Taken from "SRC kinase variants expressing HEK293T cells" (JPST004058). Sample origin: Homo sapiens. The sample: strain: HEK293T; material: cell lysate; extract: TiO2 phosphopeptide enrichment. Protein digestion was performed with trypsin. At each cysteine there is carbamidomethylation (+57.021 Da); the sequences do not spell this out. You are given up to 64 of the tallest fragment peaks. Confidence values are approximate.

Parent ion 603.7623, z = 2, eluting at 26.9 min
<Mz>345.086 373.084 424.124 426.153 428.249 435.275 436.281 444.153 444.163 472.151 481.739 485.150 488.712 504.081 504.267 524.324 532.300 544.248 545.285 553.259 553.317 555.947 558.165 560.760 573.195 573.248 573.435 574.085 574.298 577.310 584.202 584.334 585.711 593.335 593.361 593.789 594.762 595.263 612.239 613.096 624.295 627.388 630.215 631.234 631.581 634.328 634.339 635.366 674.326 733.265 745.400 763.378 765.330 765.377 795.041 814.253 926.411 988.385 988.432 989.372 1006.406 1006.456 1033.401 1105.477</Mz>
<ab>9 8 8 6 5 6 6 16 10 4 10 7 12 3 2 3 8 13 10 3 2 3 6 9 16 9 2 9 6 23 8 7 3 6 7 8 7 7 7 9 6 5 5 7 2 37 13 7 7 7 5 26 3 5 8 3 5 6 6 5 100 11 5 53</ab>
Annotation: y5 577.310 | y6 634.328 | y7 763.378 | y8 1006.406 | y9 1105.477 | b3 444.153 | b4 573.195 | b5 630.215 | y8-H2O 988.385 | y8-NH3 989.372 | prec-H2O²⁺ 594.762 | int. VY(+79.97)E 472.151 | prec-H2O²⁺ M+1 595.263
Call: TVY(+79.97)EGPFASR
ID confidence: 99%
Runners-up: none close
Calculated monoisotopic mass: 1205.5118 Da | Precursor error: -1.5 ppm | Intensity explained: 48% | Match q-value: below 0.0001 | Protein match: Inhibitor of nuclear factor kappa-B kinase subunit alpha (CHUK, O15111) | Neutral mass: 1205.510 Da | Residues the ladder does not order: P6-R10